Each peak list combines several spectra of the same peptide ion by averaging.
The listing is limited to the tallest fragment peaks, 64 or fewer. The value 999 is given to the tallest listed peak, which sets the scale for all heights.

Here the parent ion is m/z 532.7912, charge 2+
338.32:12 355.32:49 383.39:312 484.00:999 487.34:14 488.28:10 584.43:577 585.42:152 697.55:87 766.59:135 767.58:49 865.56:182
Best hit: S[Phospho]ISLPLNLK
Match confidence: possible, 50%
Other contenders: SIS[Phospho]LPLNLK (possible, 40%)
Ions assigned, assuming the first: {"y(4)": 487.34, "y(5)": 584.43, "y(6)": 697.55, "y(7)-H2O": 766.59, "b(4)-H3PO4": 383.39, "prec-H3PO4++": 484.00, "y(5) isotope": 585.42}

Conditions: The biological material was derived from Plasmodium falciparum. Fragmentation = CID. Expect fragment mass errors of up to 0.5 m/z.